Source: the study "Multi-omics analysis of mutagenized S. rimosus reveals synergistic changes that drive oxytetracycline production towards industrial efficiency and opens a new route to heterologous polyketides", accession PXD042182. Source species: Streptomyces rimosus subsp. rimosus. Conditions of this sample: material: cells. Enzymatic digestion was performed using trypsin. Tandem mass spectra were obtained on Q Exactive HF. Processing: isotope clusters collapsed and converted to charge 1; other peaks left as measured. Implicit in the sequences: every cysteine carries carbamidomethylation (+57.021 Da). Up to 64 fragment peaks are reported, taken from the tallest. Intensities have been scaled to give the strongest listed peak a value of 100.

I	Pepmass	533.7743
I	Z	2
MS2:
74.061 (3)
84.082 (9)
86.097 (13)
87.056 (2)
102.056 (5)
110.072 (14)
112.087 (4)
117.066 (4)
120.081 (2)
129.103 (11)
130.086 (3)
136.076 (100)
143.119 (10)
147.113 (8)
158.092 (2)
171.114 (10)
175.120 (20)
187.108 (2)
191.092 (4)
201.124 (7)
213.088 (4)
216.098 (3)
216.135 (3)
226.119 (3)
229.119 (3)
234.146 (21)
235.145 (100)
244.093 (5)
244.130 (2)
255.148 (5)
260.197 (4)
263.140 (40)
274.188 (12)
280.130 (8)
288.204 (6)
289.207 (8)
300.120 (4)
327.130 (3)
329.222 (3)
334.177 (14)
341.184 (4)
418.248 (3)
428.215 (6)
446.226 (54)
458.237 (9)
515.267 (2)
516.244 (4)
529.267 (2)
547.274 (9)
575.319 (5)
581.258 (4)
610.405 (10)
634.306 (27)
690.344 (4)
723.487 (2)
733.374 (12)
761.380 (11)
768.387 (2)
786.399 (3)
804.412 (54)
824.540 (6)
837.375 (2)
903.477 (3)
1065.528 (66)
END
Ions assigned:
a2: 235.145
Imm-Y: 136.076
y4: 446.226
y8: 804.412
b2: 263.140
y6: 634.306
y2: 234.146
b3: 334.177
y7: 733.374
y1-H2O: 129.103
int. VA-CO: 143.119
int. VA: 171.114
Imm-K-NH3: 84.082
y5: 547.274
y1: 147.113
y4-H2O: 428.215
int. PD: 213.088
int. PDS: 300.120
y2-H2O: 216.135
y9: 903.477
y1-NH3: 130.086
y8-H2O: 786.399
Imm-T: 74.061
int. VS: 187.108
y5-H2O: 529.267
Suggested sequence: YVAVSTPDSK (prob. 99%)
Modified residues: none | Molecular formula: C47H75N11O17 | Bonds covered: 8 of 9 | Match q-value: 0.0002 | Source protein: UDP-N-acetylglucosamine--N-acetylmuramyl-(pentapeptide) pyrophosphoryl-undecaprenol N-acetylglucosamine transferase (murG2, A0ABY3Z885) | Location: 140-149